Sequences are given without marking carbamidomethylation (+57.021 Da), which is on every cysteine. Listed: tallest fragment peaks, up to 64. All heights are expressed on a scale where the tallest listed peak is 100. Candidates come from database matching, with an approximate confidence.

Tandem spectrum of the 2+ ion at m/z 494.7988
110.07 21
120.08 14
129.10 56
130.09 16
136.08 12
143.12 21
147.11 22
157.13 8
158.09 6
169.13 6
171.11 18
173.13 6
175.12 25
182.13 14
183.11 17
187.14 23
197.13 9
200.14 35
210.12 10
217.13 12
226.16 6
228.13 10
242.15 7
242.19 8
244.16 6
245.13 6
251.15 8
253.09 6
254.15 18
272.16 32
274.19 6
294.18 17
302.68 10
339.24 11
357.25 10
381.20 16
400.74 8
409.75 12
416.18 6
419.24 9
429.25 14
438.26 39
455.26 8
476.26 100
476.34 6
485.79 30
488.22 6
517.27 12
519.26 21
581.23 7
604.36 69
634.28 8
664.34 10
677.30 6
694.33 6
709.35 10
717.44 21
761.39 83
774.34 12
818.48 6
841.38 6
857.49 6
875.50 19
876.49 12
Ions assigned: 120.08 = F immonium; 143.12 = a2+; 158.09 = y1-NH3+; 171.11 = b2+; 175.12 = y1+; 217.13 = int. PF-CO; 242.19 = int. LK; 244.16 = a3+; 245.13 = int. PF; 254.15 = b3-H2O+; 272.16 = b3+; 302.68 = y5++; 400.74 = y7-H2O++; 409.75 = y7++; 419.24 = y3+; 429.25 = y8-H2O++; 438.26 = y8++; 476.26 = y4+; 485.79 = precursor-H2O++; 604.36 = y5+; 717.44 = y6+; 857.49 = y8-H2O+; 875.50 = y8+
Assignment: LGTLKGPFR
Posterior probability: 99%
Other possibilities: none
Modified residues: none; Monoisotopic mass: 987.5866 Da; Mass error: -3.5 ppm; Share of listed intensity explained: 47%; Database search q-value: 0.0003; Species: Homo sapiens; Measured neutral mass: 987.583 Da; Order taken from the database: P7-F8

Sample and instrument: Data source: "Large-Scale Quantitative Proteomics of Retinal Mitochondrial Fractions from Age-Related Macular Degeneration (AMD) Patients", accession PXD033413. In terms of species, the sample is from Homo sapiens. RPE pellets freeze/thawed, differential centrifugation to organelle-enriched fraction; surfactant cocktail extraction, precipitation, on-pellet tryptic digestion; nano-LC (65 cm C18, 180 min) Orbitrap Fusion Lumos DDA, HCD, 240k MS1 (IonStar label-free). Recorded for this sample: material: retinal pigment epithelium, organelle-enriched fraction; clinical group: no AMD (Minnesota Grading System stage 1). Protein digestion was performed with trypsin. The peptides were measured on Orbitrap Fusion Lumos.